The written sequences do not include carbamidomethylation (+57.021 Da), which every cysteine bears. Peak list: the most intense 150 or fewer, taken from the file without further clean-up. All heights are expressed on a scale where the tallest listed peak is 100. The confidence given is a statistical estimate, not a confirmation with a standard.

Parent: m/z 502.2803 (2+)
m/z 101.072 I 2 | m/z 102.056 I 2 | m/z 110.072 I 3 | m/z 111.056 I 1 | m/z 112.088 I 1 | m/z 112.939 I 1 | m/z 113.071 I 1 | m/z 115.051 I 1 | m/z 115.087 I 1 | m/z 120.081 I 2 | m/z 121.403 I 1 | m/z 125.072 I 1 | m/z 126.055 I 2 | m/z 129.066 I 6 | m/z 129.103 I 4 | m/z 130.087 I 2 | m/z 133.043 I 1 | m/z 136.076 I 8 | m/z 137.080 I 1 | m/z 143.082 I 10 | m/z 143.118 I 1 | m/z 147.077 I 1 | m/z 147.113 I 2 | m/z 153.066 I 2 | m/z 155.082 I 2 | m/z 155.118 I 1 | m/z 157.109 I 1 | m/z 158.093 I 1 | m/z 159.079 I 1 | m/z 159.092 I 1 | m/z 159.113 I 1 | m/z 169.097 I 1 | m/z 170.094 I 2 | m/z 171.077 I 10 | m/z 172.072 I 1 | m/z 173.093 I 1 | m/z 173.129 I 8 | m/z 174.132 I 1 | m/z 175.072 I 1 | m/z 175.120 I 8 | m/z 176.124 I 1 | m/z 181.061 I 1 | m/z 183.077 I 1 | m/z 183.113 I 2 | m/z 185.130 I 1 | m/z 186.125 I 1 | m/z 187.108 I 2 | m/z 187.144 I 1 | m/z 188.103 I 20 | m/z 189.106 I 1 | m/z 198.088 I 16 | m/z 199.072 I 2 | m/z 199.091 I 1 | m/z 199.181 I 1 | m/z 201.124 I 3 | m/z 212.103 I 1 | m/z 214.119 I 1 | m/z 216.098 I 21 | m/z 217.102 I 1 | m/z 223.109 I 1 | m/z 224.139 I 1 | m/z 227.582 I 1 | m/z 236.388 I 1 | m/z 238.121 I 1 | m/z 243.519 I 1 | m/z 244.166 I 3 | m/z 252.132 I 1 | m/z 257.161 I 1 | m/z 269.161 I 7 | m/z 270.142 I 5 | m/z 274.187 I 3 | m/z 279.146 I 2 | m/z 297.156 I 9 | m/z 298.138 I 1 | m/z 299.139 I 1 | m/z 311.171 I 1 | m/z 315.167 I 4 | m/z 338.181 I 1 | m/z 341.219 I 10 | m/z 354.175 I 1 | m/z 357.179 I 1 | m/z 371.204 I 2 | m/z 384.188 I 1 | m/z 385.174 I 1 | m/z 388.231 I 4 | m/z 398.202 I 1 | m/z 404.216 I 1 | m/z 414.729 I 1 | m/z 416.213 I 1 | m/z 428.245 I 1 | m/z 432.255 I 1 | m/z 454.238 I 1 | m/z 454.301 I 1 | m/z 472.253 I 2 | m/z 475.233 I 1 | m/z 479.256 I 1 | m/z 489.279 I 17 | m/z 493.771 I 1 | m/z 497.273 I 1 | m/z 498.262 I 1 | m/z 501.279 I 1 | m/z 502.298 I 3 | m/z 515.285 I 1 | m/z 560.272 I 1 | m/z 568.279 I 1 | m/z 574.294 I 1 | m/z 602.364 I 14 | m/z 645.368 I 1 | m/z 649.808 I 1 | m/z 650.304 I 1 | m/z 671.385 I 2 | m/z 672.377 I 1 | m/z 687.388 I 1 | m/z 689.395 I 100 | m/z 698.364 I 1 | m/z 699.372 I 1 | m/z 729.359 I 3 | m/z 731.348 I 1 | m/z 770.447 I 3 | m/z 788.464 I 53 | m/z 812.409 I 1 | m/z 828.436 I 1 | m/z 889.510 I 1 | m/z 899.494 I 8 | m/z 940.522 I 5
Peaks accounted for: {"175.12": "y1 +R", "274.19": "y2 +V", "388.23": "y3 +N", "489.28": "y4 +T", "602.36": "y5 +L", "689.40": "y6 +S", "788.46": "y7 +V", "889.51": "y8 +T", "216.10": "b2 +NT", "315.17": "b3 +V", "515.29": "b5 +SL", "157.11": "y1-H2O", "158.09": "y1-NH3", "257.16": "y2-NH3", "371.20": "y3-NH3", "472.25": "y4-NH3", "671.39": "y6-H2O", "770.45": "y7-H2O", "198.09": "b2-H2O", "199.07": "b2-NH3", "297.16": "b3-H2O", "298.14": "b3-NH3", "384.19": "b4-H2O", "385.17": "b4-NH3", "497.27": "b5-H2O", "812.41": "b8-NH3", "188.10": "a2", "493.77": "precursor-NH3 2+", "159.11": "int. VS-CO", "169.10": "int. VS-H2O", "173.13": "int. TV-CO", "183.11": "int. TV-H2O", "186.13": "int. NV-CO", "187.11": "int. VS", "201.12": "int. TV", "214.12": "int. NV", "416.21": "int. SLTN", "112.09": "imm(R-NH3)", "174.13": "int. TV-CO isotope", "176.12": "y1 isotope", "189.11": "a2 isotope", "199.09": "b2-H2O isotope", "217.10": "b2 isotope"}
Best match: NTVSLTNVR
Assignment confidence: 0.99
Modified residues: none
Molecular formula: C41H74N14O15
Error: +0.2 ppm
Explained intensity: 70%
Bond coverage: 8 of 8
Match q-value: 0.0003
Organism: Trypanosoma brucei
Observed mass: 1002.546 Da
Order not shown by the fragments: none

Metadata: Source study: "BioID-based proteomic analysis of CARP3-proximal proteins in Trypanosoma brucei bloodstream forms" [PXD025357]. Material from Trypanosoma brucei was analysed. Conditions of this sample: material: cells; time: bloodstream form. The digest was prepared with trypsin. For these measurements the instrument was Q Exactive. Peaks come from MaxQuant's processed lists, in which most multiply charged fragments are given as 1+.